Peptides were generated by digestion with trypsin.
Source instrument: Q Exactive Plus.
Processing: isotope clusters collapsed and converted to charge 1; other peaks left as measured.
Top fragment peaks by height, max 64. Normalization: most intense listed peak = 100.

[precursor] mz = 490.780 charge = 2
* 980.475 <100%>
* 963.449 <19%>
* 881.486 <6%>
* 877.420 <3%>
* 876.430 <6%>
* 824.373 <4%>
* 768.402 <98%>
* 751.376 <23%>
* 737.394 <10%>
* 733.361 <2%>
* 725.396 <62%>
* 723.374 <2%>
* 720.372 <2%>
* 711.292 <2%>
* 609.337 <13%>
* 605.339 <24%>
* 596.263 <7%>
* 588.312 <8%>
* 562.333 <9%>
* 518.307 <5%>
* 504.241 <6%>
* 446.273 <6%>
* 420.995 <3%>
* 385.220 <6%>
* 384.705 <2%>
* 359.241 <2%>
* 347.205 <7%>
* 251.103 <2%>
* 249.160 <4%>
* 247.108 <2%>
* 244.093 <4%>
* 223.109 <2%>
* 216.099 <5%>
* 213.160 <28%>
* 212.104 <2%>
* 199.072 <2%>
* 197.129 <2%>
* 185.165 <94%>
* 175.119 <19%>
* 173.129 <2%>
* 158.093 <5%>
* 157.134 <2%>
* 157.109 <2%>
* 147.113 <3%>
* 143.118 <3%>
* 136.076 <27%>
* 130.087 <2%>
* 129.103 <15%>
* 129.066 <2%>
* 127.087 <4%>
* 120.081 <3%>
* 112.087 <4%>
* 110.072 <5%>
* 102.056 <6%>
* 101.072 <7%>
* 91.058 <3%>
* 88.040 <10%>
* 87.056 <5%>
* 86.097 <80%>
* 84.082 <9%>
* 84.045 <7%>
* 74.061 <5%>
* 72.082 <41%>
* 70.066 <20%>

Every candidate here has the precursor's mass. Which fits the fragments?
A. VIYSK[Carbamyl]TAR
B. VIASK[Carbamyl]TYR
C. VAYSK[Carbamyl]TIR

A, that is, VIYSK[Carbamyl]TAR. Matched fragment ions of the b and y series: 8 for A, 5 for B and 2 for C.

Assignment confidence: 0.90
Ions assigned:
m/z 768.402: y6
m/z 185.165: a2
m/z 86.097: Imm-L/I
m/z 72.082: Imm-V
m/z 213.160: b2
m/z 136.076: Imm-Y
m/z 605.339: y5
m/z 751.376: y6-NH3
m/z 175.119: y1
m/z 588.312: y5-NH3
m/z 347.205: y3
m/z 881.486: y7
m/z 74.061: Imm-T
m/z 518.307: y4
m/z 158.093: y1-NH3
m/z 112.087: Imm-R-NH3
m/z 157.109: y1-H2O
m/z 223.109: internal-YS-CO
m/z 384.705: y6++
m/z 251.103: internal-YS